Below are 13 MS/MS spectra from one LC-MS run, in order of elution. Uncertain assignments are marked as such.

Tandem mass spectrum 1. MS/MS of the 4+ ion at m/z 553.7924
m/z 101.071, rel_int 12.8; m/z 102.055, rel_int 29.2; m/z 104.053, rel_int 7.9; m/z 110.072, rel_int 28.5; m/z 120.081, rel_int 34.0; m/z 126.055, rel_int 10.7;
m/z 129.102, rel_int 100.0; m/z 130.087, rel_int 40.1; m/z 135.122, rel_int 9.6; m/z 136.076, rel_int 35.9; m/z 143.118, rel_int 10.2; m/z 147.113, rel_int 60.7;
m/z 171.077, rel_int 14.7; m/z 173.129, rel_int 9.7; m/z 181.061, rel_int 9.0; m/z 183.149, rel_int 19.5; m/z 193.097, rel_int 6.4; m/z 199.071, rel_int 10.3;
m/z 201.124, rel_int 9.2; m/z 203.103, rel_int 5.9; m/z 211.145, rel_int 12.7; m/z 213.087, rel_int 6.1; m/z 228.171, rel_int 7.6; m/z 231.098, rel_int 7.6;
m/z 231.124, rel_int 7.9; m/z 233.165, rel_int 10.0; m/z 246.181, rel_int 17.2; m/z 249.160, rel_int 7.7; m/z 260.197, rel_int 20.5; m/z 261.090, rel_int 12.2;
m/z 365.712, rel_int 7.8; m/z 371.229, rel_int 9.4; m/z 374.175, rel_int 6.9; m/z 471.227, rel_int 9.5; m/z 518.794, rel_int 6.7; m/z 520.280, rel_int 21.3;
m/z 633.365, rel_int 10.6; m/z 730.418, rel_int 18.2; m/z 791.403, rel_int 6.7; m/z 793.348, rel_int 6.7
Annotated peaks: {"y1": 147.113, "y2": 260.197, "y4": 520.280, "y5": 633.365, "y6": 730.418, "y6(2+)": 365.712, "b2": 228.171, "y1-18": 129.102, "y1-17": 130.087, "y3-18": 371.229, "b2-17": 211.145, "int LME": 374.175, "int PLME": 471.227, "immonium Q": 101.071, "immonium E": 102.055, "immonium M": 104.053, "immonium H": 110.072}
Best match: KVTEEADKHTVQDPLMELK isolated at M+1 (probable)
PTMs: none | Chemical formula: C95H159N25O33S | Bonds covered: 6 of 18 | Species: Mus musculus

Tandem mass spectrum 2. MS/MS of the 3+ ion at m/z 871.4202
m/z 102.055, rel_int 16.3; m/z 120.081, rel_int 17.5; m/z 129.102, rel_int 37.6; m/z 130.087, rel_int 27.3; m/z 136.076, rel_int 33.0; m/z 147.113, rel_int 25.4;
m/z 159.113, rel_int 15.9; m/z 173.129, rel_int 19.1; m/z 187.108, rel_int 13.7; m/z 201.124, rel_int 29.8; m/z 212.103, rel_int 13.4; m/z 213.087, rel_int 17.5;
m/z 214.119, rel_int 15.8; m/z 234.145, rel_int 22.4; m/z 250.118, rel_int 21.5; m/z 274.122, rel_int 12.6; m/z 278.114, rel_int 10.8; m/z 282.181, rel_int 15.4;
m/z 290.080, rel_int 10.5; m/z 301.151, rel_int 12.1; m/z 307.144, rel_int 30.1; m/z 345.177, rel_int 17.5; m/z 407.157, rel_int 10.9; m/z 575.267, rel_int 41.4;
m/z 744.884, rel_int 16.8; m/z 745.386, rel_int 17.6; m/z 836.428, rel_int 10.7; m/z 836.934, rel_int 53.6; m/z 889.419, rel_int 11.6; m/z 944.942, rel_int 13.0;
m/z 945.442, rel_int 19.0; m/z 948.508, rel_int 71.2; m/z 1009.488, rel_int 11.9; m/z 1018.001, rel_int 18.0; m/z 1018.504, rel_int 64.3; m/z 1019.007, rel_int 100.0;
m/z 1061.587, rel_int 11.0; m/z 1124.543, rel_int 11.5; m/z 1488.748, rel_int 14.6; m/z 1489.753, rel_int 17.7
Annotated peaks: {"y1": 147.113, "y2": 307.144, "y7": 948.508, "y8": 1061.587, "y12": 1488.748, "y12(2+)": 744.884, "y14(2+)": 889.419, "b2": 201.124, "y1-18": 129.102, "y1-17": 130.087, "y15-17(2+)": 944.942, "b3-18": 282.181, "a2": 173.129, "int SVN": 301.151, "int NYE": 407.157, "immonium E": 102.055, "immonium F": 120.081, "immonium Y": 136.076, "y12(2+) isotope": 745.386, "y15-17(2+) isotope": 945.442, "y12 isotope": 1489.753}
Best match: LSVNYEQC(+57.02)EPNSELPQRFIC(+57.02)K isolated at M+1 (probable)
PTMs: carbamidomethylation on C8 and carbamidomethylation on C20 | Chemical formula: C112H175N31O37S2 | Bonds covered: 7 of 20 | Species: Mus musculus

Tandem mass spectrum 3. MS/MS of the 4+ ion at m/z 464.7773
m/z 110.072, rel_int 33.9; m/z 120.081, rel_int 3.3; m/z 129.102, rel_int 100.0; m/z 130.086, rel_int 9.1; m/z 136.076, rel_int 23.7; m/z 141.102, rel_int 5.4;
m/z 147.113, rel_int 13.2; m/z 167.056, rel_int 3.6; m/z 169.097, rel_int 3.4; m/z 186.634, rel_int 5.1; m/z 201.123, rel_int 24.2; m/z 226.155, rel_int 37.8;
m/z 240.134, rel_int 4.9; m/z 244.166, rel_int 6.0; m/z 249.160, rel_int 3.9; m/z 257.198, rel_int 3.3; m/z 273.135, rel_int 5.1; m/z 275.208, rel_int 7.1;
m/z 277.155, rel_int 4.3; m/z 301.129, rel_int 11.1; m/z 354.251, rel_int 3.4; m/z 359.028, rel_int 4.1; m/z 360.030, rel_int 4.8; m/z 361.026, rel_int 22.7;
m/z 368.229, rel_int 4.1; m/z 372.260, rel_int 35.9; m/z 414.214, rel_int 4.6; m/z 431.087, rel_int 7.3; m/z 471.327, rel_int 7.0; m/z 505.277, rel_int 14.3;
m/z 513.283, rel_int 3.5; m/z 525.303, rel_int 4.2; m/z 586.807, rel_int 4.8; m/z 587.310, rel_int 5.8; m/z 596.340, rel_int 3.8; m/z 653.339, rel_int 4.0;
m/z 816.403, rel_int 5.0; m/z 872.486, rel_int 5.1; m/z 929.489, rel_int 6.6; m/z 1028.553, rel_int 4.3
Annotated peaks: {"y1": 147.113, "y2": 275.208, "y3": 372.260, "y3(2+)": 186.634, "y4": 471.327, "b5": 525.303, "b6": 596.340, "b8": 872.486, "b9(2+)": 505.277, "b10(2+)": 586.807, "y1-18": 129.102, "y1-17": 130.086, "y2-18": 257.198, "y3-18": 354.251, "a2": 201.123, "int PA-28": 141.102, "int PA": 169.097, "int KP": 226.155, "int PAA": 240.134, "int LY-28": 249.160, "int YH-28": 273.135, "int LY": 277.155, "int YH": 301.129, "int KPAA": 368.229, "int LYH": 414.214, "int HYLV": 513.283, "int PAALYH": 653.339, "immonium H": 110.072, "immonium Y": 136.076, "b10(2+) isotope": 587.310}
Best match: DIKPAALYHYLVVPKK isolated at M+1 (secure)
PTMs: none | Chemical formula: C90H143N21O21 | Bonds covered: 9 of 15 | Species: Mus musculus

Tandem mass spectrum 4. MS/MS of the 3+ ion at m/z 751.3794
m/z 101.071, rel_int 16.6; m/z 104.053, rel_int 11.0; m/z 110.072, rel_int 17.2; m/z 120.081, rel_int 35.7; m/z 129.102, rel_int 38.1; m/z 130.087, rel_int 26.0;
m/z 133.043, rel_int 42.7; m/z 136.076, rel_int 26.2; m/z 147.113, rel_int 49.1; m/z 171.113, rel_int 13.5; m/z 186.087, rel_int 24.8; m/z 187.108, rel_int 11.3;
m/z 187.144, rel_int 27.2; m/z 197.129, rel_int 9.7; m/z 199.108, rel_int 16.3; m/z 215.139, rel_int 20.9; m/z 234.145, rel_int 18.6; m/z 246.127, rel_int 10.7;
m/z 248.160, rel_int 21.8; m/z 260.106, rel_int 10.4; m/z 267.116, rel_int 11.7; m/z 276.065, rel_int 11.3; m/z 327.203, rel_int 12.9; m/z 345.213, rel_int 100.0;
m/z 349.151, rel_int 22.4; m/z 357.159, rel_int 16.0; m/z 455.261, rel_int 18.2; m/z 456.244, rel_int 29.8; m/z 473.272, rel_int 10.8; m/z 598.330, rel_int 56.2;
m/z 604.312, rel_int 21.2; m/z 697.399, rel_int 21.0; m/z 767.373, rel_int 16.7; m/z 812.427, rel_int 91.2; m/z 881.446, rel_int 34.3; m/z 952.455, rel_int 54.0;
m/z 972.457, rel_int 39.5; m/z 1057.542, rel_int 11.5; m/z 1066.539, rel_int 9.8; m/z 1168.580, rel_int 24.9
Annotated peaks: {"y1": 147.113, "y2": 248.160, "y3": 345.213, "y4": 473.272, "y5": 604.312, "y6": 767.373, "y8": 952.455, "b6": 598.330, "b7": 697.399, "b8": 812.427, "b9": 972.457, "y1-18": 129.102, "y1-17": 130.087, "y3-18": 327.203, "y4-18": 455.261, "y4-17": 456.244, "b11-18": 1168.580, "int LG": 171.113, "int GQ": 186.087, "int LT-28": 187.144, "int LT-18": 197.129, "int PT": 199.108, "int LT": 215.139, "int MQ": 260.106, "int DC(+57.02)": 276.065, "int GQY": 349.151, "int MQP": 357.159, "immonium Q": 101.071, "immonium M": 104.053, "immonium C(cam)": 133.043, "immonium Y": 136.076}
Best match: ALRAADVDC(+57.02)LTLGQYMQPTK isolated at M+1 (secure)
PTMs: carbamidomethylation on C9 | Chemical formula: C96H159N27O31S2 | Bonds covered: 11 of 19 | Species: Mus musculus

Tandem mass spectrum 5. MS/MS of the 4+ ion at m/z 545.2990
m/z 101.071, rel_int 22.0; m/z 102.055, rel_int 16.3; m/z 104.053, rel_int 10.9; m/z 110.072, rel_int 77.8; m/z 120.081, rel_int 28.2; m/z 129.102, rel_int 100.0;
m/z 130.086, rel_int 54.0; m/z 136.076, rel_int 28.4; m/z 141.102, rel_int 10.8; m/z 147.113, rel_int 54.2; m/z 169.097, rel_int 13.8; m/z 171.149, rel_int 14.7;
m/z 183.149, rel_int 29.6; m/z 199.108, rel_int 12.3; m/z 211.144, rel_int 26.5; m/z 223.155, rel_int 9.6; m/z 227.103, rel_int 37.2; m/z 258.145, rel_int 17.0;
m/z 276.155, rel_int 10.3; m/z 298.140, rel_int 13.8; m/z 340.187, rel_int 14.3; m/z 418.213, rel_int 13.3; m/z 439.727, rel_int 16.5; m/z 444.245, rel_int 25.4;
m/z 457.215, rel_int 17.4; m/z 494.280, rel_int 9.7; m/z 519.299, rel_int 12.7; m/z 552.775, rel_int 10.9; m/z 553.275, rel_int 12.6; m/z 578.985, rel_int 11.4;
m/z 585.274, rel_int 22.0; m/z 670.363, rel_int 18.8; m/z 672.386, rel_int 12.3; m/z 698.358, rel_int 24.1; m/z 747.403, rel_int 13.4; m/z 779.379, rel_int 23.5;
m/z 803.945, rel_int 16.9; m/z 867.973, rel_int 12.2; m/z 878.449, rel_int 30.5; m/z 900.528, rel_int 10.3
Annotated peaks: {"y1": 147.113, "y2": 276.155, "y4": 444.245, "y11(2+)": 672.386, "y12(3+)": 494.280, "b4": 457.215, "b6": 585.274, "b7": 698.358, "b8(2+)": 418.213, "b13(2+)": 747.403, "b14(2+)": 803.945, "b15(2+)": 867.973, "b15(3+)": 578.985, "y1-18": 129.102, "y1-17": 130.086, "y2-18": 258.145, "a1": 101.071, "a7": 670.363, "int PA-28": 141.102, "int PA": 169.097, "int PAE": 298.140, "immonium E": 102.055, "immonium H": 110.072, "immonium F": 120.081}
Best match: QGRN(+0.98)GAIHIFREIIQPAEK (probable)
PTMs: deamidation on N4 | Chemical formula: C96H156N30O28 | Bonds covered: 9 of 18 | Species: Mus musculus

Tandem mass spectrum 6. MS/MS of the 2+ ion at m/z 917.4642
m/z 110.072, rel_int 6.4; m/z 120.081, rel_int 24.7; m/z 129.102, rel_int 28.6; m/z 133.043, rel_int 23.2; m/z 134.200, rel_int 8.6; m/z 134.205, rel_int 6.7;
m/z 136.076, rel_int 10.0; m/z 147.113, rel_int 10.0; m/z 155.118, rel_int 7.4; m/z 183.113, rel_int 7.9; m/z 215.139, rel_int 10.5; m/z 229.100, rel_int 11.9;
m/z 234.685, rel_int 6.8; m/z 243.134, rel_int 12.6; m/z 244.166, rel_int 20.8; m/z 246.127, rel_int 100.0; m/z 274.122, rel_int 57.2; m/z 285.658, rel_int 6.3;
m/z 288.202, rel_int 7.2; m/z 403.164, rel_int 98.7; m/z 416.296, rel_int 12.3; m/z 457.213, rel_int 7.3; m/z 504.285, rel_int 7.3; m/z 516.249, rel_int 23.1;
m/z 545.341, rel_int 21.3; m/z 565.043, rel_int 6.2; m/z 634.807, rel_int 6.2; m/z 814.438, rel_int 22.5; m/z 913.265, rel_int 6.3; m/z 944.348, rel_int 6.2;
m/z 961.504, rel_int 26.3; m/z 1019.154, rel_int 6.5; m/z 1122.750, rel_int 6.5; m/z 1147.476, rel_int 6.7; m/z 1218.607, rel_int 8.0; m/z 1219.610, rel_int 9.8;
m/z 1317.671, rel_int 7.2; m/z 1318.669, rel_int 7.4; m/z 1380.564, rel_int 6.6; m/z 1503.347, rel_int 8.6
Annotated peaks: {"y1": 147.113, "y3": 416.296, "y4": 545.341, "y7": 814.438, "y8": 961.504, "y10": 1218.607, "y11": 1317.671, "b2": 274.122, "b3": 403.164, "b4": 516.249, "y1-18": 129.102, "a1": 133.043, "a2": 246.127, "int LE-28": 215.139, "int LE": 243.134, "immonium F": 120.081, "y10 isotope": 1219.610, "y11 isotope": 1318.669}
Best match: C(+57.02)LELVEQFGPDELRK isolated at M+1 (secure)
PTMs: carbamidomethylation on C1 | Chemical formula: C80H129N21O26S | Bonds covered: 9 of 14 | Species: Mus musculus

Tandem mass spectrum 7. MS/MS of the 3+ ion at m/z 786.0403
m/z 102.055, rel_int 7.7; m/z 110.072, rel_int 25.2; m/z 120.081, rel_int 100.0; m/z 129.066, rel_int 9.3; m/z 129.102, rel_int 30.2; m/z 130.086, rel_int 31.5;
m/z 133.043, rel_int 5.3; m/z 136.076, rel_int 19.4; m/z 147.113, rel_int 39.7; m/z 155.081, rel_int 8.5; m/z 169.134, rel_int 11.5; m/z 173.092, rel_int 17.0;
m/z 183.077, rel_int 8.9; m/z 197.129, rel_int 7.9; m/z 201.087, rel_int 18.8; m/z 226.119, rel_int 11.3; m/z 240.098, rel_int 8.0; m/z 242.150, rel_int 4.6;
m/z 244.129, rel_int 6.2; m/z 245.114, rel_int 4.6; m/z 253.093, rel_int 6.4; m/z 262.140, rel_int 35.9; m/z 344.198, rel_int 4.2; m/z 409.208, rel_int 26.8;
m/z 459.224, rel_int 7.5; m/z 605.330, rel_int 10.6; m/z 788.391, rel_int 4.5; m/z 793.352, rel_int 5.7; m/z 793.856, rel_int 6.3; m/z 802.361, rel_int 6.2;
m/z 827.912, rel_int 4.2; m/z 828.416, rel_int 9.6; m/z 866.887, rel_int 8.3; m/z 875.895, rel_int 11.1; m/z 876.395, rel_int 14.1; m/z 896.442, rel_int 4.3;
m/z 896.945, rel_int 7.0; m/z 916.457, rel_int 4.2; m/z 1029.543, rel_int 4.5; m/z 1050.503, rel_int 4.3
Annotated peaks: {"y1": 147.113, "y2": 262.140, "y3": 409.208, "y5": 605.330, "y15(2+)": 827.912, "y16(2+)": 896.442, "b2": 201.087, "b15(2+)": 802.361, "b16(2+)": 875.895, "y1-18": 129.102, "y1-17": 130.086, "y2-18": 244.129, "y2-17": 245.114, "b2-18": 183.077, "b15-18(2+)": 793.352, "b16-18(2+)": 866.887, "a1": 102.055, "a2": 173.092, "int AG": 129.066, "int PV-28": 169.134, "int PV": 197.129, "int DH": 253.093, "int VFP": 344.198, "int PVFD": 459.224, "immonium H": 110.072, "immonium F": 120.081, "b15-18(2+) isotope": 793.856, "y15(2+) isotope": 828.416, "b16(2+) isotope": 876.395, "y16(2+) isotope": 896.945}
Best match: EAFTDHGEEFAGRGVFPVFDK isolated at M+1 (probable)
PTMs: none | Chemical formula: C108H151N27O33 | Bonds covered: 8 of 20 | Species: Mus musculus

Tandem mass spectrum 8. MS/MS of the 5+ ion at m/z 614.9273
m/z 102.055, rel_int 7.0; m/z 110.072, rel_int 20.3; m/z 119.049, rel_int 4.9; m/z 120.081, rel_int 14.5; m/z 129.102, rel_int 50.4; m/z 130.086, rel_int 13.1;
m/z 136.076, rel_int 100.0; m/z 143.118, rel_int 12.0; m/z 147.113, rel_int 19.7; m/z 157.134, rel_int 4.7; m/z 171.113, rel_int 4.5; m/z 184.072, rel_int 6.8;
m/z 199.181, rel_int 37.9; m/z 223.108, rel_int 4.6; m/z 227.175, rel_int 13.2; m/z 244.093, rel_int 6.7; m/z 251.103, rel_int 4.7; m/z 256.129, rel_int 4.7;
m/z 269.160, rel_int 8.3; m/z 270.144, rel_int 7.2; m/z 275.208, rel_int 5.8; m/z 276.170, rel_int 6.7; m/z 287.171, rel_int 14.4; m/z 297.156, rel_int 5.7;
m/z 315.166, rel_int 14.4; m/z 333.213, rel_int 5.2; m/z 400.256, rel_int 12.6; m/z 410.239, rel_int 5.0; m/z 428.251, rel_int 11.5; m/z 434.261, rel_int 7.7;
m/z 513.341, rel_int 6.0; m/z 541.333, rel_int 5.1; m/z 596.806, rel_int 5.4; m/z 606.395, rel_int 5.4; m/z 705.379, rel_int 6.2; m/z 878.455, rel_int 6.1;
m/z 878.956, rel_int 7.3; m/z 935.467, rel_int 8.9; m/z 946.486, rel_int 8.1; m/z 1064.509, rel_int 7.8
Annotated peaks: {"y1": 147.113, "y3": 333.213, "y4": 434.261, "y7": 705.379, "y9": 935.467, "y10": 1064.509, "y11(2+)": 596.806, "y17(2+)": 946.486, "b2": 227.175, "b5": 428.251, "b6": 541.333, "b9": 878.455, "y1-18": 129.102, "y1-17": 130.086, "b5-18": 410.239, "a2": 199.181, "a5": 400.256, "a6": 513.341, "int LG-28": 143.118, "int LG": 171.113, "int YS-28": 223.108, "int YS": 251.103, "int FK": 276.170, "int LGSG": 315.166, "immonium E": 102.055, "immonium H": 110.072, "immonium F": 120.081, "immonium Y": 136.076}
Best match: ILGSGIYSSSVLHGMVFKKETEGDVTSVK isolated at M+2 (probable)
PTMs: none | Chemical formula: C136H222N34O44S | Bonds covered: 12 of 28 | Species: Mus musculus

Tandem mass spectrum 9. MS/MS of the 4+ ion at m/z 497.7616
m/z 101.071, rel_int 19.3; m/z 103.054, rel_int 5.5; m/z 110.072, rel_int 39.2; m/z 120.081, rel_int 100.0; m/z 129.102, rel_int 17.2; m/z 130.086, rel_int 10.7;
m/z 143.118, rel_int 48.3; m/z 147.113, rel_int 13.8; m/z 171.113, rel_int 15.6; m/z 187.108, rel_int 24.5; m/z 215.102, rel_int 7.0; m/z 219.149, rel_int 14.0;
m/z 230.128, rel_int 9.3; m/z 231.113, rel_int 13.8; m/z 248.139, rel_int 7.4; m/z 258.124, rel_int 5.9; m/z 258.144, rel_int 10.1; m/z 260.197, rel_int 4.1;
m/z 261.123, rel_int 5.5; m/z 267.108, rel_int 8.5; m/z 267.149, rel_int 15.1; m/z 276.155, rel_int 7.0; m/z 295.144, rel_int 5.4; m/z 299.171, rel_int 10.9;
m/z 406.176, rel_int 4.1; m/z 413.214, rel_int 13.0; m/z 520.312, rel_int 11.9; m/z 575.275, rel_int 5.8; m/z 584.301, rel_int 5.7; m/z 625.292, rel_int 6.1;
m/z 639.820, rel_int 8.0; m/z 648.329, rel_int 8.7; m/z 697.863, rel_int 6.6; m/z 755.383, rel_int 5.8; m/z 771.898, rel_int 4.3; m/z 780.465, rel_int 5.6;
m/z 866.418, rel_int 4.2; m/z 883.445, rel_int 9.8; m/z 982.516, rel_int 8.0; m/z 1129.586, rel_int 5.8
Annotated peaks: {"y1": 147.113, "y2": 276.155, "y3": 413.214, "y5": 625.292, "y10(2+)": 584.301, "y11(2+)": 648.329, "y12(2+)": 697.863, "b2": 171.113, "b3": 299.171, "y1-18": 129.102, "y1-17": 130.086, "y2-18": 258.144, "y11-17(2+)": 639.820, "a2": 143.118, "int HE": 267.108, "int FF-28": 267.149, "int FF": 295.144, "immonium Q": 101.071, "immonium H": 110.072, "immonium F": 120.081}
Best match: AVQFFVQALRMAPDHEK isolated at M+1 (secure)
PTMs: none | Chemical formula: C90H139N25O24S | Bonds covered: 9 of 16 | Species: Mus musculus

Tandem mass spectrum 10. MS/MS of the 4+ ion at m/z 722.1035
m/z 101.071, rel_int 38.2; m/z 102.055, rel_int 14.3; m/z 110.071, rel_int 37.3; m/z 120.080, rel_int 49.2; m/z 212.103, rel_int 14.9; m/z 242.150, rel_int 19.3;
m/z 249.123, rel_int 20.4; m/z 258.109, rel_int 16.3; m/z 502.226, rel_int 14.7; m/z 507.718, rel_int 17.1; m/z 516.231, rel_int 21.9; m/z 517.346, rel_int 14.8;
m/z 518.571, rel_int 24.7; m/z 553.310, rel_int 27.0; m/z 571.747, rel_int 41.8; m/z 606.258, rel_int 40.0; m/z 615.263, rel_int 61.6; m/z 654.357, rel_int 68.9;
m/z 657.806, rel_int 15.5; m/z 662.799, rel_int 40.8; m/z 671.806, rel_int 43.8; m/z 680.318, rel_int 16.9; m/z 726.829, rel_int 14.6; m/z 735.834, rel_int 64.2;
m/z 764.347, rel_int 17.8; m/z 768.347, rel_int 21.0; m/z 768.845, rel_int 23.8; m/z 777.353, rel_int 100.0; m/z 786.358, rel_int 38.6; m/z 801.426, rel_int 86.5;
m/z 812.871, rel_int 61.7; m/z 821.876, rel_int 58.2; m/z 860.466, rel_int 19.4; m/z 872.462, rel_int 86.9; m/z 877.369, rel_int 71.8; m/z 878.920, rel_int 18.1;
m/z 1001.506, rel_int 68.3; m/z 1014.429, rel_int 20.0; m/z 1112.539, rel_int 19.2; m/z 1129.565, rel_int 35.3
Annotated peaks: {"y4": 553.310, "y5": 654.357, "y6": 801.426, "y7": 872.462, "y8": 1001.506, "y9": 1129.565, "b4": 502.226, "b7": 877.369, "b8": 1014.429, "b8(2+)": 507.718, "b9(2+)": 571.747, "b10(2+)": 615.263, "b11(2+)": 671.806, "b12(2+)": 735.834, "b13(2+)": 786.358, "b14(2+)": 821.876, "y9-17": 1112.539, "b10-18(2+)": 606.258, "b11-18(2+)": 662.799, "b12-18(2+)": 726.829, "b13-18(2+)": 777.353, "b14-18(2+)": 812.871, "a1": 102.055, "int LQ": 242.150, "int FT": 249.123, "int QE": 258.109, "immonium Q": 101.071, "immonium H": 110.071, "immonium F": 120.080}
Best match: ERESPYDHQSLQTALQEAFTSRYK isolated at M+1 (secure)
PTMs: none | Chemical formula: C125H190N36O43 | Bonds covered: 15 of 23 | Species: Mus musculus

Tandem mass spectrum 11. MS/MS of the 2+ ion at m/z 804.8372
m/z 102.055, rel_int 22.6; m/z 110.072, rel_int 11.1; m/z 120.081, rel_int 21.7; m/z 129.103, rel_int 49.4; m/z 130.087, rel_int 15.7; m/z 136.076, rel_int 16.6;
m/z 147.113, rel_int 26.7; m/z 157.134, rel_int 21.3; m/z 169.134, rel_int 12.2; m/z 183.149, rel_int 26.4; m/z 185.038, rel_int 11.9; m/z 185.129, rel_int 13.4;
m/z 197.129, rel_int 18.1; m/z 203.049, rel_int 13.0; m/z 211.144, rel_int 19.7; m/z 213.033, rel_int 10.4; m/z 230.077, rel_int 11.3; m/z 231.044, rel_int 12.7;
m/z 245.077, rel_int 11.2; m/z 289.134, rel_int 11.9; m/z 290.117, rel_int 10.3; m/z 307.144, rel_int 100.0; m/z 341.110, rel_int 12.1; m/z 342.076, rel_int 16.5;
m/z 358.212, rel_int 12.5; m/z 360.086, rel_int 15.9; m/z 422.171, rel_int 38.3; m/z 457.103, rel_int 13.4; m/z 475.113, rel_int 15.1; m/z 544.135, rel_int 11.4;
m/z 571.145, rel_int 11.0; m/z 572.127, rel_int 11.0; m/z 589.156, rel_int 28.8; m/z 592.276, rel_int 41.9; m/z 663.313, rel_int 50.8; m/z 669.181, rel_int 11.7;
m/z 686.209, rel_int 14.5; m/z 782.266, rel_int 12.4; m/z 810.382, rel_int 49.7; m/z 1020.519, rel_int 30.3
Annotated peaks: {"y1": 147.113, "y2": 307.144, "y3": 422.171, "y5": 592.276, "y6": 663.313, "y7": 810.382, "y9": 1020.519, "b2": 231.044, "b3": 360.086, "b4": 475.113, "b5": 589.156, "b6": 686.209, "y1-18": 129.103, "y1-17": 130.087, "y2-18": 289.134, "y2-17": 290.117, "b2-18": 213.033, "b3-18": 342.076, "b4-18": 457.103, "b5-18": 571.145, "b5-17": 572.127, "b6-17": 669.181, "b7-17": 782.266, "a2": 203.049, "int PL-28": 183.149, "int PL": 211.144, "int DN": 230.077, "int ED": 245.077, "int PLF": 358.212, "immonium E": 102.055, "immonium F": 120.081}
Best match: C(+39.99)SEDNPLFAGIDC(+57.02)K (favoured)

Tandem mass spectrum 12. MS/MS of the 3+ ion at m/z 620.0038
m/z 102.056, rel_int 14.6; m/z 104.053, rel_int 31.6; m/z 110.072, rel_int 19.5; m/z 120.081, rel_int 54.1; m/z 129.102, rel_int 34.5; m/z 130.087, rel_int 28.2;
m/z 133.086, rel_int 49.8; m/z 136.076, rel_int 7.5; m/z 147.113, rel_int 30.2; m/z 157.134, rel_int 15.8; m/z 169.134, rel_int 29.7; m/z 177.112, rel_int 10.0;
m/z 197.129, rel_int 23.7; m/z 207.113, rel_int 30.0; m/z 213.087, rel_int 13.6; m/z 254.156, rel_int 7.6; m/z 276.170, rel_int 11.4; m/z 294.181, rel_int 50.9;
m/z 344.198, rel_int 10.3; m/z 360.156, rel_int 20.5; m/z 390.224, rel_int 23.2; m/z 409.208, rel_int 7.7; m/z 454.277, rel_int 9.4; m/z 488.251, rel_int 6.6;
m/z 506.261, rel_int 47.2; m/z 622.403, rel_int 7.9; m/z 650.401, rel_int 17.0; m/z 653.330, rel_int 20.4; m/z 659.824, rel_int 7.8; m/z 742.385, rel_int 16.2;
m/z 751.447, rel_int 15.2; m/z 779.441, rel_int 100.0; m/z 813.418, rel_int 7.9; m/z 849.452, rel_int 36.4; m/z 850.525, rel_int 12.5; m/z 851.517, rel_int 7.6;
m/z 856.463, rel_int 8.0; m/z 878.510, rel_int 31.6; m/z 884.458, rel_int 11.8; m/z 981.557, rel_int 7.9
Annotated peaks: {"y1": 147.113, "y2": 294.181, "y3": 409.208, "y4": 506.261, "y5": 653.330, "y7": 849.452, "b4": 454.277, "b5(2+)": 276.170, "b6": 650.401, "b7": 779.441, "b7(2+)": 390.224, "b8": 878.510, "y1-18": 129.102, "y1-17": 130.087, "y4-18": 488.251, "a6": 622.403, "a7": 751.447, "int PV-28": 169.134, "int PV": 197.129, "int PD": 213.087, "int PVF": 344.198, "int EVM": 360.156, "immonium E": 102.056, "immonium M": 104.053, "immonium F": 120.081}
Best match: PRVTPVEVMPVFPDFK (secure)
PTMs: none | Chemical formula: C88H136N20O22S | Bonds covered: 11 of 15 | Species: Mus musculus

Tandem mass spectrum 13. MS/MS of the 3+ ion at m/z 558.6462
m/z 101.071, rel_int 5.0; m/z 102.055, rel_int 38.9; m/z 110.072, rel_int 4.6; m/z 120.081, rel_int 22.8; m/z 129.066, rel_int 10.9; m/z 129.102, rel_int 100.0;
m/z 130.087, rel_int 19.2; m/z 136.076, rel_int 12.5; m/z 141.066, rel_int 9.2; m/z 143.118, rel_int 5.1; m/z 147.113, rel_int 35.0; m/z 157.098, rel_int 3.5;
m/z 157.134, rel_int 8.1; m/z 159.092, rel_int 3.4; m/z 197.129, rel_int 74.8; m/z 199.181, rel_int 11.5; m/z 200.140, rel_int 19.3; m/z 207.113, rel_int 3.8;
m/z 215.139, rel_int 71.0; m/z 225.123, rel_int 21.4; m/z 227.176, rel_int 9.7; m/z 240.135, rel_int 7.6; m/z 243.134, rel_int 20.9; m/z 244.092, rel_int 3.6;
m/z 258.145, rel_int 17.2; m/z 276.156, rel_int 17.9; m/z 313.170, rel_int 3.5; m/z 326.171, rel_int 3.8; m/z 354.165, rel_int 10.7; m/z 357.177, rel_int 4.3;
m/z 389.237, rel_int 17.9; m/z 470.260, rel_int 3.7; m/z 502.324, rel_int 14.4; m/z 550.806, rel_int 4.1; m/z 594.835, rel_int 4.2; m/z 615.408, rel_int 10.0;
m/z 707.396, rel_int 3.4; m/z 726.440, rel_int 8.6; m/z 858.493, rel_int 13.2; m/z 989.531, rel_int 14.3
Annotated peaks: {"y1": 147.113, "y2": 276.156, "y3": 389.237, "y4": 502.324, "y5": 615.408, "y7": 858.493, "y8": 989.531, "y10(2+)": 594.835, "b2": 243.134, "y1-18": 129.102, "y1-17": 130.087, "y2-18": 258.145, "y6-17": 726.440, "y9-17(2+)": 550.806, "b2-18": 225.123, "b3-18": 354.165, "a1": 102.055, "a2": 215.139, "int LL-28": 199.181, "int AK": 200.140, "int LL": 227.176, "int DQ": 244.092, "int DQL": 357.177, "int DQLL": 470.260, "immonium Q": 101.071}
Best match: ELEIAKMDQLLLEK isolated at M+1 (secure)
PTMs: none | Chemical formula: C74H129N17O24S | Bonds covered: 9 of 13 | Species: Mus musculus

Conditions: The analysed material came from Mus musculus. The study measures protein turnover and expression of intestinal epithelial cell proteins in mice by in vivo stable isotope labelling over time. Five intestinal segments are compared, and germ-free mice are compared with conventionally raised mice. The sample: fraction: SAX fraction pH 3. The enzyme used for digestion was trypsin. Fragmentation type: HCD.